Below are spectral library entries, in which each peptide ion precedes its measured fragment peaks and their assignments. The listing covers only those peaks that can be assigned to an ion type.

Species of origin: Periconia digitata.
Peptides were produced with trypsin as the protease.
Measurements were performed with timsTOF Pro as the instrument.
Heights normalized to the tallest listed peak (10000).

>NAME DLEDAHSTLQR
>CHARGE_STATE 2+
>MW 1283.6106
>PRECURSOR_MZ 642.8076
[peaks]
473.182; 142 [b4+] / 517.303; 232 [y4+] / 604.335; 976 [y5+] / 633.804; 194 [p-H2O++] / 634.301; 385 [p-NH3++] / 653.286; 224 [a6+]
681.280; 183 [b6+] / 741.397; 679 [y6+] / 768.305; 152 [b7+] / 812.430; 622 [y7+] / 927.462; 801 [y8+] / 1038.503; 100 [y9-H2O+]
1056.502; 1000 [y9+] / 1169.572; 579 [y10+] / 1284.606; 10000 [p+]
Confidence in the match: 0.99

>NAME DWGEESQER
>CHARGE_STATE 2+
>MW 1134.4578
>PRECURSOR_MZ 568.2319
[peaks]
274.116; 876 [a2+] / 284.097; 271 [b2-H2O+] / 302.111; 371 [b2+] / 359.130; 150 [b3+] / 432.216; 129 [y3+] / 488.171; 169 [b4+]
519.248; 962 [y4+] / 559.226; 130 [p-H2O++] / 617.217; 100 [b5+] / 630.286; 181 [y5-H2O+] / 631.271; 395 [y5-NH3+] / 648.288; 1842 [y5+]
759.325; 109 [y6-H2O+] / 777.335; 1658 [y6+] / 816.340; 761 [y7-H2O+] / 834.354; 10000 [y7+] / 1003.418; 473 [y8-NH3+] / 1020.442; 389 [y8+]
1135.454; 464 [p+]
Confidence in the match: 0.99

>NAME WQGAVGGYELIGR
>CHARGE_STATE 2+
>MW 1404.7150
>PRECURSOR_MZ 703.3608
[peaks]
298.113; 688 [b2-NH3+] / 315.144; 700 [b2+] / 345.225; 258 [y3+] / 372.164; 317 [b3+] / 426.175; 229 [b4-NH3+] / 443.197; 604 [b4+]
525.233; 284 [b5-NH3+] / 542.265; 484 [b5+] / 587.339; 217 [y5+] / 694.354; 460 [p-H2O++] / 694.848; 1936 [p-NH3++] / 807.426; 1154 [y7+]
864.449; 6045 [y8+] / 963.521; 2305 [y9+] / 1034.552; 1158 [y10+] / 1044.457; 203 [b10-NH3+] / 1061.476; 361 [b10+] / 1091.580; 5933 [y11+]
1174.577; 246 [b11+] / 1202.600; 1266 [y12-NH3+] / 1219.646; 1161 [y12+] / 1405.707; 10000 [p+]
Confidence in the match: 0.99

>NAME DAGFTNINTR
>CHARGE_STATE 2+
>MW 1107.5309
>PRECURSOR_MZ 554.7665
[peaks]
351.188; 210 [y6-NH3++] / 363.162; 152 [internal-FTN] / 390.203; 1160 [y3+] / 453.223; 452 [y8-NH3++] / 461.739; 189 [y8++] / 474.192; 200 [b5-H2O+]
492.200; 153 [b5+] / 503.287; 1173 [y4+] / 600.302; 522 [y5-NH3+] / 617.333; 3882 [y5+] / 701.358; 285 [y6-NH3+] / 718.378; 10000 [y6+]
847.424; 370 [y7-H2O+] / 848.433; 416 [y7-NH3+] / 865.452; 1407 [y7+] / 904.461; 1252 [y8-H2O+] / 905.440; 375 [y8-NH3+] / 922.470; 5825 [y8+]
Confidence in the match: 0.99

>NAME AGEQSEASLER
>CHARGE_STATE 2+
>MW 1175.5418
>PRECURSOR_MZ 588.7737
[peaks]
258.104; 571 [b3+] / 304.155; 436 [y2+] / 451.719; 381 [y8-NH3++] / 504.273; 1630 [y4+] / 524.754; 333 [y9++] / 544.742; 285 [y10-NH3++]
575.312; 1426 [y5+] / 584.235; 903 [b6-H2O+] / 602.232; 541 [b6+] / 673.280; 526 [b7+] / 704.358; 2210 [y6+] / 773.377; 1128 [y7-H2O+]
791.385; 10000 [y7+] / 901.424; 407 [y8-H2O+] / 902.417; 1166 [y8-NH3+] / 919.448; 4130 [y8+] / 1030.476; 1091 [y9-H2O+] / 1048.482; 382 [y9+]
1105.505; 1626 [y10+] / 1176.544; 5017 [p+]
Confidence in the match: 0.99